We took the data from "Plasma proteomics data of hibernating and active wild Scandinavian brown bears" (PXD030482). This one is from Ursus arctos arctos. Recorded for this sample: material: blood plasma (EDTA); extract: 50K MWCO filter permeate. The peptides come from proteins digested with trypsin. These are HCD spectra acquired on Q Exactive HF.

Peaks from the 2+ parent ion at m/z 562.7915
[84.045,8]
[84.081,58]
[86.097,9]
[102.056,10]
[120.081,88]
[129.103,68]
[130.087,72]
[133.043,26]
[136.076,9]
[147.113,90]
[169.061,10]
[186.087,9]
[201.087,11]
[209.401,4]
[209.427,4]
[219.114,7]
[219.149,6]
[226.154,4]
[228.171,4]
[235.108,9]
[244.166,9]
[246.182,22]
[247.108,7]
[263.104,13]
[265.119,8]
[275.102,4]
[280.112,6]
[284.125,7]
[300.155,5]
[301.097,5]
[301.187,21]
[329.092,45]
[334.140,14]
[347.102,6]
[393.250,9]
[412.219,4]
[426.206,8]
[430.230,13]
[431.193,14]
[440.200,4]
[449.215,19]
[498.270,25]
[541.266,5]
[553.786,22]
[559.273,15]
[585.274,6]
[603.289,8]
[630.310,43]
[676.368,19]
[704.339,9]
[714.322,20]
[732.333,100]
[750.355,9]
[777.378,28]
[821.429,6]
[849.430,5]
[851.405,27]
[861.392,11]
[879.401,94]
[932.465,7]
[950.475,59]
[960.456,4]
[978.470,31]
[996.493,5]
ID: EYRPGEFVK [almost certain]
Modified residues: none
Precursor mass error: +2.0 ppm
Matched intensity: 72%
Backbone bonds with an ion: 6 of 8
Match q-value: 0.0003
Precursor neutral mass: 1123.568 Da
Order taken from the database: Y2-R3, P4-G5
Fragment ions: 732.333 (b6+); 879.401 (b7+); 147.113 (y1+); 120.081 (immonium F); 130.087 (y1-NH3+); 129.103 (y1-H2O+); 950.475 (a8+); 84.081 (immonium K-NH3); 978.470 (b8+); 851.405 (a7+); 498.270 (y8++); 246.182 (y2+); 553.786 (p-H2O++); 714.322 (b6-H2O+); 449.215 (b3+); 676.368 (y6+); 334.140 (int(GEF)); 431.193 (int(PGEF)); 861.392 (b7-H2O+); 102.056 (a1+); 704.339 (a6+); 393.250 (y3+); 136.076 (immonium Y); 84.045 (immonium E-H2O); 265.119 (a2+); 603.289 (b5+); 284.125 (int(PGE)); 585.274 (b5-H2O+); 440.200 (b7++); 228.171 (y2-H2O+); 275.102 (b2-H2O+); 960.456 (b8-H2O+)
Another precursor seems to contribute: EGC(cam)FAEEGPK (2+), giving 244.166 (y2+); 301.187 (y3+); 347.102 (b3+); 430.230 (y4+); 559.273 (y5+); 630.310 (y6+); 777.378 (y7+)